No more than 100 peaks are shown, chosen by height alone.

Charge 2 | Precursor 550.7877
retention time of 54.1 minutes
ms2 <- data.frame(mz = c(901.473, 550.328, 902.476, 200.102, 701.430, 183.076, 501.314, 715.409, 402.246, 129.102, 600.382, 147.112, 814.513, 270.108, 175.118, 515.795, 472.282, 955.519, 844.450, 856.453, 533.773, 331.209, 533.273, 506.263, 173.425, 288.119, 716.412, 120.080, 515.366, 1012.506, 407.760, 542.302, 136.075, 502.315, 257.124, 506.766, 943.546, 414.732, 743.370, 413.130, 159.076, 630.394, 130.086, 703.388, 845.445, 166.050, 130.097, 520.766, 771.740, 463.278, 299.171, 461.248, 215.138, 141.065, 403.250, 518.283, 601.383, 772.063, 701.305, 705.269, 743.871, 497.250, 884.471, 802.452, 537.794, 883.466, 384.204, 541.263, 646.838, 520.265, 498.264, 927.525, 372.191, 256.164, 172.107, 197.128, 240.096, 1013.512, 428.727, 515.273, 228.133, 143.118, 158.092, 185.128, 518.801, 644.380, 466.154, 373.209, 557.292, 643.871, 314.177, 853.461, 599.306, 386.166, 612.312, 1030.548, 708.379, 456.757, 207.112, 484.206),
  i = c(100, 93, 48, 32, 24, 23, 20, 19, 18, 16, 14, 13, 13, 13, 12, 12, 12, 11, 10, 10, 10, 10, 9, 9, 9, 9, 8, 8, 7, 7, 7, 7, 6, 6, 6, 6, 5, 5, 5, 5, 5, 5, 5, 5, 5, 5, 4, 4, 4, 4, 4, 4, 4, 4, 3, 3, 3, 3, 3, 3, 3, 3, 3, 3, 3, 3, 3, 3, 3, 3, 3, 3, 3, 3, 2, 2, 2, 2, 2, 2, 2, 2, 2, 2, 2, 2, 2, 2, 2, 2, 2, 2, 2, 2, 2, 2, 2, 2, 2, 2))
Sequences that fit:
  AQGEDVVAGVR (99%)
Modified residues: none | Formula: C45H77N15O17 | Theoretical neutral mass: 1099.5622 Da | Mass error: -1.2 ppm | Termini: one end was not made by the enzyme
Marked peaks: y1 = 175.12; y3 = 331.21; y4 = 402.25; y5 = 501.31; y6 = 600.38; y7 = 715.41; y8 = 844.45; y9 = 901.47; y10(2+) = 515.27; b2 = 200.10; b3 = 257.12; b4 = 386.17; y1-17 = 158.09; y9-18 = 883.47; y10-17 = 1012.51; y10-18(2+) = 506.26; b2-17 = 183.08; b3-17 = 240.10; a2 = 172.11; internal VAG = 228.13; y4 iso1 = 403.25; y5 iso1 = 502.32; y10-18(2+) iso1 = 506.77; y6 iso1 = 601.38; y7 iso1 = 716.41; y9-18 iso1 = 884.47; y9 iso1 = 902.48; y10-17 iso1 = 1013.51

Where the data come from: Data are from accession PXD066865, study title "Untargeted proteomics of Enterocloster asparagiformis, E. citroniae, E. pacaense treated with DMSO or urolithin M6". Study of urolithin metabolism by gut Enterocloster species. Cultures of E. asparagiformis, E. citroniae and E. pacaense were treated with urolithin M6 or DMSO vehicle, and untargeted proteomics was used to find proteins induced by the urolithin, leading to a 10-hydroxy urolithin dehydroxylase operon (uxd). Recorded for this sample: material: cell lysate; treatment: vehicle (DMSO); time: 4 h. The peptides come from proteins digested with trypsin. The spectra were recorded on Orbitrap Fusion.